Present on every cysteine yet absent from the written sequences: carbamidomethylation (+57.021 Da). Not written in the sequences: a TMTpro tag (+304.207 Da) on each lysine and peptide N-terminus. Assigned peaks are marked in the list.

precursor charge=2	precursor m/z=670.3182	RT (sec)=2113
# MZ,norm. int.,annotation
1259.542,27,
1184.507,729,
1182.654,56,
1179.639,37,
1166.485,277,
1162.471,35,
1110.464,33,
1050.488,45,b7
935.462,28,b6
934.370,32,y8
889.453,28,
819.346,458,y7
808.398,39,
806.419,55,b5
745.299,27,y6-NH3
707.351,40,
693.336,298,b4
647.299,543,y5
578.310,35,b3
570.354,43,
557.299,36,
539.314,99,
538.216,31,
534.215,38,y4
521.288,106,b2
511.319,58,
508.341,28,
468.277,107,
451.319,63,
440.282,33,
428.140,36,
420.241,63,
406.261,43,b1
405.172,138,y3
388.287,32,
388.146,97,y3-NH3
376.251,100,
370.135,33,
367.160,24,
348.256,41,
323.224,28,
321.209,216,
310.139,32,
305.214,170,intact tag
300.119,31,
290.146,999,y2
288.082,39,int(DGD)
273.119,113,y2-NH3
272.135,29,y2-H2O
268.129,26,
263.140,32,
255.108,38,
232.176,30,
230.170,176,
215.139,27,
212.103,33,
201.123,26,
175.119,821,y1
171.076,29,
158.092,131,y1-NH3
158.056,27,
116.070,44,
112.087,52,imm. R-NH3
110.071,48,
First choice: TDGDIEDDR, confident, 99%
Mods: only the fixed ones
Chemical formula: C47[13C]7H87N13[15N]2O24
Explained intensity: 59%
Backbone bonds with an ion: 8 of 8
Taxon: Mus musculus
Observed mass: 1338.622 Da

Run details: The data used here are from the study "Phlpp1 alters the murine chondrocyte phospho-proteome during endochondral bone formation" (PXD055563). The sample analysed here came from Mus musculus. Conditions of this sample: material: chondrocytes; extract: total protein (unenriched); fraction: 09. Enzymatic digestion was performed using trypsin. Spectrometer: Orbitrap Fusion Lumos.